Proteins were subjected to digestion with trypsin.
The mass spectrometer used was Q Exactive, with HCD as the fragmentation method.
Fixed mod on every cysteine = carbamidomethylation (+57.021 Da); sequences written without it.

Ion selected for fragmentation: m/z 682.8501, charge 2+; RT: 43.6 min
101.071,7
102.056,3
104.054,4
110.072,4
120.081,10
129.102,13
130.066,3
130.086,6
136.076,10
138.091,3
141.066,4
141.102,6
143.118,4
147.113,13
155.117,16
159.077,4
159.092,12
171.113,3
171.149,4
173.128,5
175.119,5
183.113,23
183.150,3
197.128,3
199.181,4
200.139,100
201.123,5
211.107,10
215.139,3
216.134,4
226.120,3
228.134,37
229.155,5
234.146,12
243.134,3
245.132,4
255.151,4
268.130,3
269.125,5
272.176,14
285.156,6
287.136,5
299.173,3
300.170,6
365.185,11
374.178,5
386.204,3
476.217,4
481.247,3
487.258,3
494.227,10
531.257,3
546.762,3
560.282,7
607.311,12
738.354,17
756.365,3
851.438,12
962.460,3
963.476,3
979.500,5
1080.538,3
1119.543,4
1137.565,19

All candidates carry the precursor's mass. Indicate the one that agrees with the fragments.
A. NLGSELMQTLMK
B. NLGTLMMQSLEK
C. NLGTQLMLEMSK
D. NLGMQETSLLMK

(C)

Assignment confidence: very high
Peaks accounted for: 200.139 a2, 228.134 b2, 1137.565 y10, 738.354 y6, 129.102 y1-H2O, 147.113 y1, 234.146 y2, 607.311 y5, 851.438 y7, 365.185 y3, 211.107 b2-NH3, 494.227 y4, 560.282 y10-H2O++, 101.071 imm(Q), 285.156 b3, 130.086 y1-NH3, 979.500 y8, 287.136 internal-GTQ, 269.125 internal-GTQ-H2O, 104.054 imm(M), 141.066 internal-GT-H2O, 245.132 internal-LM, 159.077 internal-GT, 476.217 y4-H2O, 143.118 internal-LG-CO, 216.134 y2-H2O, 102.056 imm(E), 1080.538 y9, 243.134 internal-LE, 268.130 b3-NH3, 962.460 y8-NH3, 386.204 b4, 481.247 y8-H2O++, 215.139 internal-LE-CO, 171.113 internal-LG, 487.258 internal-LMLE